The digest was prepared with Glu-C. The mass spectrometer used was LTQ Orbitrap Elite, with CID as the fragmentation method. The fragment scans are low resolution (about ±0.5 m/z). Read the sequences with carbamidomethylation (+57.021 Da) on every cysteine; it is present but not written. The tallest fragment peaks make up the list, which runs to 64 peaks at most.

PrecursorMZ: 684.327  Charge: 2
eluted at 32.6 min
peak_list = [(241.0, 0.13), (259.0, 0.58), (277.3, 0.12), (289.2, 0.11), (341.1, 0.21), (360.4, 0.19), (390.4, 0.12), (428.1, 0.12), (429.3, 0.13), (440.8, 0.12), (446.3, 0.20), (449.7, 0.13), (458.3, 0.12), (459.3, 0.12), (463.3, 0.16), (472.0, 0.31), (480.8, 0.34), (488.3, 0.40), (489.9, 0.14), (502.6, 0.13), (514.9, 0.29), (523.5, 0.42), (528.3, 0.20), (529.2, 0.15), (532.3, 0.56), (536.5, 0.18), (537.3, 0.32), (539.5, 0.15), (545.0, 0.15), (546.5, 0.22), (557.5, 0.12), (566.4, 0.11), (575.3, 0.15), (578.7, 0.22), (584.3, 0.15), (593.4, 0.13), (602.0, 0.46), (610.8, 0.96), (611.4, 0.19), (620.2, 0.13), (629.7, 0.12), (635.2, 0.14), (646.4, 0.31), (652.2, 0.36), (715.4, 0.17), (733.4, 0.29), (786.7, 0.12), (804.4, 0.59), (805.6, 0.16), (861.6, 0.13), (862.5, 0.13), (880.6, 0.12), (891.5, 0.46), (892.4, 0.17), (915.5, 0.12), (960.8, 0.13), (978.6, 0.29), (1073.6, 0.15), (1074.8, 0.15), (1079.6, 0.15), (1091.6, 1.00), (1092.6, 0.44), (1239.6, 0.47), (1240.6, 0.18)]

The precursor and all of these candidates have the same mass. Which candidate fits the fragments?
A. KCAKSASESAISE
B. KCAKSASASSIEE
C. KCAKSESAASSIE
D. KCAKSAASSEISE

B; KCAKSASASSIEE.

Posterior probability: 99%
Labelled peaks: 277.3 is y_2+, 289.2 is b_2+, 446.3 is b_9++, 488.3 is b_4+, 489.9 is b_10++, 546.5 is b_11++, 575.3 is b_5+, 610.8 is b_12++, 646.4 is b_6+, 715.4 is b_7-H2O+, 733.4 is b_7+, 804.4 is b_8+, 805.6 is b_8+ 13C, 880.6 is y_9+, 891.5 is b_9+, 892.4 is b_9+ 13C, 978.6 is b_10+, 1073.6 is b_11-H2O+, 1079.6 is y_11+, 1091.6 is b_11+, 1092.6 is b_11+ 13C, 1239.6 is y_12+, 1240.6 is y_12+ 13C